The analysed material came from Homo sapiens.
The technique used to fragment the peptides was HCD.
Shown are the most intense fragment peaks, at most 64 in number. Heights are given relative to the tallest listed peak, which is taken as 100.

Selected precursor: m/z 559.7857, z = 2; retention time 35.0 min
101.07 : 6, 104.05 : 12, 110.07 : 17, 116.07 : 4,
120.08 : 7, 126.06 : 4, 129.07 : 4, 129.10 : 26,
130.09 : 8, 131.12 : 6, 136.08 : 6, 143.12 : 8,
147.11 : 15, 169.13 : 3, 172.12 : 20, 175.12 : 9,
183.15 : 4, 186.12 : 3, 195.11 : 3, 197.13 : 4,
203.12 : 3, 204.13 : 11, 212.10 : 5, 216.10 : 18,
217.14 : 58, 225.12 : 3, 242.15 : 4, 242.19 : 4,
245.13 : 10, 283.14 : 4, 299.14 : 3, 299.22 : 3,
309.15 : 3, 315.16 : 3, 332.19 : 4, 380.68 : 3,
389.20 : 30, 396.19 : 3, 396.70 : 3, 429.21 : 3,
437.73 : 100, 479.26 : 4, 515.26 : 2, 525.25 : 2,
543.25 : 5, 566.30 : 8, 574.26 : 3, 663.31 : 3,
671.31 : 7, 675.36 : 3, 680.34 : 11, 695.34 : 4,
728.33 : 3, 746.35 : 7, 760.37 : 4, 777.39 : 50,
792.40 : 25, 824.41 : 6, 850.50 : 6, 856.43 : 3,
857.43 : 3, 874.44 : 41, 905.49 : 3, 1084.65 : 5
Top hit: MLPPNSFQGK
Posterior probability: 99%
Modifications: none
Molecular formula: C50H79N13O14S
From protein: 2,4-dienoyl-CoA reductase [(3E)-enoyl-CoA-producing], mitochondrial (DECR1, Q16698)
Taxon: Homo sapiens
Precursor neutral mass: 1117.557 Da
Stretches of unproven order: M1-L2
Matched peaks: Q immonium (101.07) | M immonium (104.05) | F immonium (120.08) | y1-H2O (129.10) | y1-NH3 (130.09) | y1 (147.11) | y2-H2O (186.12) | internal PP (195.11) | y2 (204.13) | internal PN (212.10) | a2 (217.14) | b2 (245.13) | internal PNS (299.14) | internal PPN (309.15) | y3-NH3 (315.16) | y3 (332.19) | y7-NH3^2+ (380.68) | y7^2+ (389.20) | internal PPNS (396.19) | y8-NH3^2+ (429.21) | y8^2+ (437.73) | y4 (479.26) | internal PPNSF (543.25) | y5 (566.30) | internal PNSFQ (574.26) | y6-NH3 (663.31) | internal PPNSFQ (671.31) | y6 (680.34) | y7-NH3 (760.37) | y7 (777.39) | y8-H2O (856.43) | y8 (874.44)